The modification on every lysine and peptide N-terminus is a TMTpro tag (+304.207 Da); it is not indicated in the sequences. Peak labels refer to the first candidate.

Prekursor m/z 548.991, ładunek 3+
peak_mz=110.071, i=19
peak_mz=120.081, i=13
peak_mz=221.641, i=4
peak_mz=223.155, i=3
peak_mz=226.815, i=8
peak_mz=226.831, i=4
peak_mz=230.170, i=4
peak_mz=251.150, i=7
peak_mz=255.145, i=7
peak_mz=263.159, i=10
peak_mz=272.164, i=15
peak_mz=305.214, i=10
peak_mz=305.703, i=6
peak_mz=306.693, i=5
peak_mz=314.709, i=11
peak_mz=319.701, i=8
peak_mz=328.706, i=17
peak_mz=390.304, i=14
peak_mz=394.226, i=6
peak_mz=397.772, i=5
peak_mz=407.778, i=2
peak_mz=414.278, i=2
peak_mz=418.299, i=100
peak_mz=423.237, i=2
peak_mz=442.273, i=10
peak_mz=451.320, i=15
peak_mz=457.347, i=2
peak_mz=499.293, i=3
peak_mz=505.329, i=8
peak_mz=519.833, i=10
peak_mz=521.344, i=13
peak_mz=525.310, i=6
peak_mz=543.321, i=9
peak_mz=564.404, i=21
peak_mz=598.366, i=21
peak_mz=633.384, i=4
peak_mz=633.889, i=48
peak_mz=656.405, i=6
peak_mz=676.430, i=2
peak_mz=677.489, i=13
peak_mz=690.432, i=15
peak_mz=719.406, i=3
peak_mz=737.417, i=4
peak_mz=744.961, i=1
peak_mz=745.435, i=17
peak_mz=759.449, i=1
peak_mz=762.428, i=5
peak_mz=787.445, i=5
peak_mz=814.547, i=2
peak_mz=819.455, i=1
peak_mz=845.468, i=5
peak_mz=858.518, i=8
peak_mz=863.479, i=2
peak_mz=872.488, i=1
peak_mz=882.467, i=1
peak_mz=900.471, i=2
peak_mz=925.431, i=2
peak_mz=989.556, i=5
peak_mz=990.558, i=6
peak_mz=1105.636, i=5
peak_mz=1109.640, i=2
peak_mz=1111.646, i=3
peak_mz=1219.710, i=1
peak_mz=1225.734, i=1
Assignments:
598.366 → y6
745.435 → y7
858.518 → y8
989.556 → y9
442.273 → b1
221.641 → b1++
543.321 → b2
272.164 → b2++
656.405 → b3
328.706 → b3++
787.445 → b4
394.226 → b4++
255.145 → y2-NH3
525.310 → b2-H2O
263.159 → b2-H2O++
319.701 → b3-H2O++
414.278 → a1
759.449 → a4
110.071 → H immonium
120.081 → F immonium
305.214 → intact tag
990.558 → y9 isotope
Possible sequences:
* HTLMLFGGIVPR - 0.99
Mods: only the fixed ones
Molecular formula: C70[13C]7H126N18[15N]2O17S
Theoretical neutral mass: 1643.9506 Da
Share of listed intensity explained: 36%
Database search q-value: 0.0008
Measured neutral mass: 1643.951 Da
Order not fixed by the main ion series: G7-R12

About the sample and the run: For digestion, trypsin was used. For these measurements the instrument was Orbitrap Fusion Lumos.